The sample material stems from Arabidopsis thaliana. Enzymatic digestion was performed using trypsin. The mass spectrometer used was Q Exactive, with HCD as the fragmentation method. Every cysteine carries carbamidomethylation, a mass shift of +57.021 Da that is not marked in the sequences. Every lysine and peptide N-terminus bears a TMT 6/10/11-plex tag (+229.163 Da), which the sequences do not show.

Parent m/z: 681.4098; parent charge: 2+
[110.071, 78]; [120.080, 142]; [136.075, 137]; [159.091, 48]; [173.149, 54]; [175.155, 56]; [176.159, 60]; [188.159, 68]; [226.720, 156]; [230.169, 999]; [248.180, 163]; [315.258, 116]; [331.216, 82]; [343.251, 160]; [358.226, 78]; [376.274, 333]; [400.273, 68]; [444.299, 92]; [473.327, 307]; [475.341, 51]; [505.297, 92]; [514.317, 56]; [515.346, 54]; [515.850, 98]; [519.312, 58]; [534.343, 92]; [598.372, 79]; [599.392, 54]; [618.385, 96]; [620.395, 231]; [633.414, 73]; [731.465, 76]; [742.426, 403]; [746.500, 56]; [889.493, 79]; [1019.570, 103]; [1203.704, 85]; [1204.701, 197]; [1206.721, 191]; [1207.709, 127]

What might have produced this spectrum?
IGGGLDFPK - very high, 99%

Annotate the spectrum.
immonium F (120.080), whole tag (230.169), a1 (315.258), b1 (343.251), y1 (376.274), b2 (400.273), y2 (473.327), b4 (514.317), y3 (620.395), b6 (742.426), b7 (889.493), y8 (1019.570)

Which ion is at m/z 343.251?
m/z 343.251, ion b1, the first residue (I), charge 1+.

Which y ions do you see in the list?
y1, y2, y3 and y8.

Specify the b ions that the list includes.
b1, b2, b4, b6 and b7.

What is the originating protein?
2-oxoadipate dioxygenase/decarboxylase (AT9943_LOCUS2270, A0A7G2DTF4), residues 396 to 404; number of other genes with the same peptide: 3.